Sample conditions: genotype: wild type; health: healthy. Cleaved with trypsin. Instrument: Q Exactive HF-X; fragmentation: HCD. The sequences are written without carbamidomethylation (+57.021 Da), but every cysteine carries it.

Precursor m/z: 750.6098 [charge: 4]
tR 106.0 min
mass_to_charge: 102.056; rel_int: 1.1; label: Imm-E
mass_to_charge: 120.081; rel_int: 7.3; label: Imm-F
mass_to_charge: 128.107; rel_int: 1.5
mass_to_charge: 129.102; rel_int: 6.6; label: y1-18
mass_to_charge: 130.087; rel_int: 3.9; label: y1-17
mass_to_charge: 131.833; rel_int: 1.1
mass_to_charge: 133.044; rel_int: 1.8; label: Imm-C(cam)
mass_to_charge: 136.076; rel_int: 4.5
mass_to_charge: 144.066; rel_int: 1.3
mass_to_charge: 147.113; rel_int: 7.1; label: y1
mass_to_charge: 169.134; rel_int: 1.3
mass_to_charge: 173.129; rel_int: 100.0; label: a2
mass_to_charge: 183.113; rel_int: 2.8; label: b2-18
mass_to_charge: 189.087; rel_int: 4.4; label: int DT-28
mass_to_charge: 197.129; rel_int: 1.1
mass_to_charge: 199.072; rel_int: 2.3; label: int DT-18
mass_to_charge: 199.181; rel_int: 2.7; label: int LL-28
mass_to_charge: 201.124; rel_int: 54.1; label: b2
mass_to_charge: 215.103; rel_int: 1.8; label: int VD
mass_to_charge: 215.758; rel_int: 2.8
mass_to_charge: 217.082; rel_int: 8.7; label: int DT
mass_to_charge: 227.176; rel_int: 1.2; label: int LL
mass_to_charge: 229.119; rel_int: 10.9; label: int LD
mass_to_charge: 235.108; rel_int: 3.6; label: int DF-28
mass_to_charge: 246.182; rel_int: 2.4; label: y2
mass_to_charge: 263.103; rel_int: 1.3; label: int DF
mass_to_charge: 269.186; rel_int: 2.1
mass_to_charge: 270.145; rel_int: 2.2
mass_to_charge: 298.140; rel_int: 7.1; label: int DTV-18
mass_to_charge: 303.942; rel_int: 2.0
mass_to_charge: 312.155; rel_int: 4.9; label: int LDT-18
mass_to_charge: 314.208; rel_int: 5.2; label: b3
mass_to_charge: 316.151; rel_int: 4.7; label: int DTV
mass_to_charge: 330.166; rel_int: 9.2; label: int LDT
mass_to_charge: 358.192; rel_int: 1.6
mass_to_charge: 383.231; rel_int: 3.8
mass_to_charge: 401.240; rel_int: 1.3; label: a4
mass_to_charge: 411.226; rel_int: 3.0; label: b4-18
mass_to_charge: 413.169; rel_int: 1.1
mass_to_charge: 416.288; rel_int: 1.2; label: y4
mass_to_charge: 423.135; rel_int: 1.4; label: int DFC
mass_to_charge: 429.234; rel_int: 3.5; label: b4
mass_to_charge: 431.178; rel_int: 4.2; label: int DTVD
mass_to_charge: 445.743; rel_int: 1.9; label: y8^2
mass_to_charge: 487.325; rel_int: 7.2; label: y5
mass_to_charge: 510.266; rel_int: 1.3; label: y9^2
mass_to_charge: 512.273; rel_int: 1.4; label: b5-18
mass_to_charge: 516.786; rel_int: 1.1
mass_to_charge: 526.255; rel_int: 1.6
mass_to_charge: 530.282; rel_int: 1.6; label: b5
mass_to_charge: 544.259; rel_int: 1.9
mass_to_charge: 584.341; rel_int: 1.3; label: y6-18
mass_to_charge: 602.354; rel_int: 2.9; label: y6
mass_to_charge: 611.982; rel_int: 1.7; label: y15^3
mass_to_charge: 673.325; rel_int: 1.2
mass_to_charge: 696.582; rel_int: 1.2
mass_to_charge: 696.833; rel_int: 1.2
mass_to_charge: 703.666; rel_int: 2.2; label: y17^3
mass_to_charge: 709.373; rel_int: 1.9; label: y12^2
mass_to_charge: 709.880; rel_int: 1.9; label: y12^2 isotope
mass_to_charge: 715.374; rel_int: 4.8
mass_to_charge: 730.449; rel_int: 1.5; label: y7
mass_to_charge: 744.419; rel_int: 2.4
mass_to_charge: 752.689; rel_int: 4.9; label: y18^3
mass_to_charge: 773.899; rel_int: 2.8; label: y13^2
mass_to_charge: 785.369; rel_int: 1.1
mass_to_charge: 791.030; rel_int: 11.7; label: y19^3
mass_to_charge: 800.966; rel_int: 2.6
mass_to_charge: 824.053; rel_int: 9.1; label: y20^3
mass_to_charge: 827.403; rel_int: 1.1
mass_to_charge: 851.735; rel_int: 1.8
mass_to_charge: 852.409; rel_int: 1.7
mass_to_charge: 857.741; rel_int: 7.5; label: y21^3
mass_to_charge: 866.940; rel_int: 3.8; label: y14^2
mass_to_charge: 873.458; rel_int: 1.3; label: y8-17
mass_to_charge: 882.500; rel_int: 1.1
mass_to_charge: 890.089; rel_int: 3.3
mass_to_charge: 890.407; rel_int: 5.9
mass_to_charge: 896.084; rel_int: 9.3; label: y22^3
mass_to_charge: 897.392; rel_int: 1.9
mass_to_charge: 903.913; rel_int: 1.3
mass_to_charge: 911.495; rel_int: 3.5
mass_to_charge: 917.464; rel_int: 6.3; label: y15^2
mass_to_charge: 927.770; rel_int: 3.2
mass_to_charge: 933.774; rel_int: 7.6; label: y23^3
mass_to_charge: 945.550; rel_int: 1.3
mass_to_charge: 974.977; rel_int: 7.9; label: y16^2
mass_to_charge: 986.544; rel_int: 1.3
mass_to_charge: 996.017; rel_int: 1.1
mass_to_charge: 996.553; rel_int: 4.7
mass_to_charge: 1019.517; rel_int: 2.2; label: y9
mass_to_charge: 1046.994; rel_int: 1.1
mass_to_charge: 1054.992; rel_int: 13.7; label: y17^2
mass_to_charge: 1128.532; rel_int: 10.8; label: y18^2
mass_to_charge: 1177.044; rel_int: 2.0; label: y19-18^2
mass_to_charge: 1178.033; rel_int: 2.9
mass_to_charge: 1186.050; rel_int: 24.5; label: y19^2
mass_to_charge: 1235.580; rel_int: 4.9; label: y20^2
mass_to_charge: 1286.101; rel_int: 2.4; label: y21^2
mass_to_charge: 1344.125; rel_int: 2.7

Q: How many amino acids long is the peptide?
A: Residues: 25.

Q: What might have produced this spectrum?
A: SLLDTVDFCDTWERLEECKDAGLVK [almost certain, 99%]

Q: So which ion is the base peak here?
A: That peak, m/z 173.129, is a2: the first 2 residues (SL), charge 1+, minus CO.

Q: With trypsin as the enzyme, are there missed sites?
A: 2 in total, after R14 and K19.